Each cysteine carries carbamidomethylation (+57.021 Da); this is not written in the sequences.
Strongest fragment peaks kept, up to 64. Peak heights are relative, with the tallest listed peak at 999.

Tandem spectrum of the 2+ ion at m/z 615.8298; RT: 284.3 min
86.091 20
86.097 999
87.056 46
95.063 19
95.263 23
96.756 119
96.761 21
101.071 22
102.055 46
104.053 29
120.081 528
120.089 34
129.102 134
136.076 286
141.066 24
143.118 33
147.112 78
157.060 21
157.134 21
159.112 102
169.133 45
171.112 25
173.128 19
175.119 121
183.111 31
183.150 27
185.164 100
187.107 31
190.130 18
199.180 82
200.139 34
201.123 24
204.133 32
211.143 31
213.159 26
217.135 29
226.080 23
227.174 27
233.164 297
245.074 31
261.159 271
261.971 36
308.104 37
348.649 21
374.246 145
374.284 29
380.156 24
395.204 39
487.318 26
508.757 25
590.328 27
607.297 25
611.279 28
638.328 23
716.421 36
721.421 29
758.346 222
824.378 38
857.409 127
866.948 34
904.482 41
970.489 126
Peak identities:
- y1, 175.119
- y3, 395.204
- y5, 611.279
- y6, 758.346
- y7, 857.409
- y8, 970.489
- b2, 261.159
- b3, 374.246
- b6, 721.421
- a2, 233.164
- int LV-28, 185.164
- int LL-28, 199.180
- int LV, 213.159
- int LL, 227.174
- L/I immonium, 86.097
- F immonium, 120.081
- Y immonium, 136.076
Peptide: FLLVFTDYGR
Posterior probability: 0.99
PTMs: none
Elemental formula: C60H87N13O15
Precursor mass error: +0.5 ppm
Bond coverage: 7 of 9
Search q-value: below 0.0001
From protein: ATP synthase subunit gamma (TRIADDRAFT_63188, B3RI33)
Order not shown by the fragments: F1-L2, Y8-G9

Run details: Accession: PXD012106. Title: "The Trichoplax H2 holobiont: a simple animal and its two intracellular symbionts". The sample comes from Trichoplax sp. H2. Digest: trypsin. Acquisition: HCD on Q Exactive.